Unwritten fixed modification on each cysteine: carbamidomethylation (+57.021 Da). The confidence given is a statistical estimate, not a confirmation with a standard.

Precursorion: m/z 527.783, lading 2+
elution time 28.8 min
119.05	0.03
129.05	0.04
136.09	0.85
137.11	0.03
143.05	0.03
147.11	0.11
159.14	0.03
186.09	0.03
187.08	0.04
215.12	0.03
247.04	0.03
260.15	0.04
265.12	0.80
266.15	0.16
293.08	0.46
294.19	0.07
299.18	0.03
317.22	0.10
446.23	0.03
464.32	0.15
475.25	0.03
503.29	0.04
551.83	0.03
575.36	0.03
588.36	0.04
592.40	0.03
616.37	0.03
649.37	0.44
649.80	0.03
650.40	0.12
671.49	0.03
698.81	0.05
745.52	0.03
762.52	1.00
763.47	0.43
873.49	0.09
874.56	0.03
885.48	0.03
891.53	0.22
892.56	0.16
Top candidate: YELGQFGIK, confident, 99%
Matched intensity: 69%
Species: Nitrosopumilus maritimus
Order taken from the database: none
Fragment matches:
| m/z | ion |
|---|---|
| 147.11 | y1 |
| 260.15 | y2 |
| 317.22 | y3 |
| 464.32 | y4 |
| 592.40 | y5 |
| 649.37 | y6 |
| 762.52 | y7 |
| 891.53 | y8 |
| 293.08 | b2 |
| 129.05 | y1-H2O |
| 299.18 | y3-H2O |
| 575.36 | y5-NH3 |
| 745.52 | y7-NH3 |
| 873.49 | y8-H2O |
| 265.12 | a2 |
| 763.47 | y7 isotope |
| 892.56 | y8 isotope |

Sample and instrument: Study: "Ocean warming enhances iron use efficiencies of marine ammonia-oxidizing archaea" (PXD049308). Taxonomy: Nitrosopumilus maritimus SCM1. Experimental condition: strain: SCM1; material: whole cells; medium: trace metal clean medium with 1 mM ammonia. Protein cleavage by trypsin. Instrument: Orbitrap Fusion. Fragment m/z values are accurate only to about 0.5.